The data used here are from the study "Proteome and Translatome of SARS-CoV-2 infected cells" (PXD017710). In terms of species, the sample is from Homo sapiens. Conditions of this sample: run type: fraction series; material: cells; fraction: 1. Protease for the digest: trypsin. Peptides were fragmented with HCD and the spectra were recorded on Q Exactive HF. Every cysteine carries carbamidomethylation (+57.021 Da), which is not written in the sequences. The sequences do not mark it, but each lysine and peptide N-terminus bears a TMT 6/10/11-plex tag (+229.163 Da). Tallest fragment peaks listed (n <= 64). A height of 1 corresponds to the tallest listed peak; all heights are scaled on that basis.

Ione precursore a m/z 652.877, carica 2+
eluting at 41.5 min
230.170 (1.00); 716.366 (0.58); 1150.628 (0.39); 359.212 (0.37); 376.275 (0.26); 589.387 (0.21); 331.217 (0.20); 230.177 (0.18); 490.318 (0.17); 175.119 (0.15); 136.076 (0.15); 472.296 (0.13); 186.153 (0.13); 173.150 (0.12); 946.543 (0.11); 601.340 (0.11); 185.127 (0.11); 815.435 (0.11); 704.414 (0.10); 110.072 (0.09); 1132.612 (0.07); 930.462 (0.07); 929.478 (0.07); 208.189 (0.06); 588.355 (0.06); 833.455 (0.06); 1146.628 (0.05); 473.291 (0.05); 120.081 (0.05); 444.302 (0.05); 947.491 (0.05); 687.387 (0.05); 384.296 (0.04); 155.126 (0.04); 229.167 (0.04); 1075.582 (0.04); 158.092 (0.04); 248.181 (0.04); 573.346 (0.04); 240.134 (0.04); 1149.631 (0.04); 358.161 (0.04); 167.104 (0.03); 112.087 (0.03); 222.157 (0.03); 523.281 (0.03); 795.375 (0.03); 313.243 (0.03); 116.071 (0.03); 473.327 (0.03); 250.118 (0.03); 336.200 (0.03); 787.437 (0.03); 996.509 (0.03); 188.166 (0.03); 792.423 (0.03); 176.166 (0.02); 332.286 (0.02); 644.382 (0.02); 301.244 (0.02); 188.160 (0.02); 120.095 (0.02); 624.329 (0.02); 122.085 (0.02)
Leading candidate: ELEDVNK 0.99
PTMs: only the fixed ones
Molecular formula: C51[13C]8H99N11[15N]2O19
Calculated monoisotopic mass: 1303.7389 Da
Share of listed intensity explained: 59%
Cleavages seen: 6 of 6
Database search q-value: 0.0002
Protein match: 3',5'-cyclic-AMP phosphodiesterase 4D (PDE4D, Q08499)
Organism: Homo sapiens
Order taken from the database: none
Annotated peaks:
230.17,cleaved tag
331.22,a1
358.16,int. LED
359.21,b1
376.28,y1
444.30,a2
472.30,b2
473.29,y2-NH3
490.32,y2
573.35,a3
589.39,y3
601.34,b3
687.39,y4-NH3
704.41,y4
716.37,b4
787.44,a5
815.44,b5
833.46,y5
929.48,b6
946.54,y6